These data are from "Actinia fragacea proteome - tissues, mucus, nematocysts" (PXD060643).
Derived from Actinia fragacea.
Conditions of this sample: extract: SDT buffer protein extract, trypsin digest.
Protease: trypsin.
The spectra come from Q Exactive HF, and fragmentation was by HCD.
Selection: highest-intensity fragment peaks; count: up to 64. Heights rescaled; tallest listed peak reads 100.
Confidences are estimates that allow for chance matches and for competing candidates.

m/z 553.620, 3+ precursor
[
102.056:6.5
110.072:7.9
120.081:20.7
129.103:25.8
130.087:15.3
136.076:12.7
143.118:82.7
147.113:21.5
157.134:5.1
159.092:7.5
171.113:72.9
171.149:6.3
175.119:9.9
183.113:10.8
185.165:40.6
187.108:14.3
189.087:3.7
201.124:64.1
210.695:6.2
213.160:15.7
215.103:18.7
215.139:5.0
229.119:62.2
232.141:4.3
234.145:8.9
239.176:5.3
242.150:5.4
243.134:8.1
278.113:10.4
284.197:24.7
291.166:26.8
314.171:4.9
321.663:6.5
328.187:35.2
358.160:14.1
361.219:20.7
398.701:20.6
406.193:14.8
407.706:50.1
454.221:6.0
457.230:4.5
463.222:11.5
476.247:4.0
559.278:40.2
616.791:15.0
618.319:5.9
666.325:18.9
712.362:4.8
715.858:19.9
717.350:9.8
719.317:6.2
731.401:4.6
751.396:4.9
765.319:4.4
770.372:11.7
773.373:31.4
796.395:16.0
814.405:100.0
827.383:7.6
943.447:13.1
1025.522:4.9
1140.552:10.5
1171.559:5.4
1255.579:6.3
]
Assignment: IDVVDLREPTDDGSK (0.90)
Elemental formula: C69H115N19O28
Calculated monoisotopic mass: 1657.8159 Da
Cleavages seen: 10 of 14
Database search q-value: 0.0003
What each peak is: y1 +K at 147.113, y2 +S at 234.145, y3 +G at 291.166, y4 +D at 406.193, y7 +PTD at 719.317, y10++ +LRE at 559.278, y11++ +D at 616.791, y12++ +V at 666.325, y13++ +V at 715.858, y14++ +D at 773.373, b2 +ID at 229.119, b3 +V at 328.187, y1-H2O at 129.103, y1-NH3 at 130.087, b11-H2O++ at 618.319, a2 at 201.124, DVV internal at 314.171, imm. E at 102.056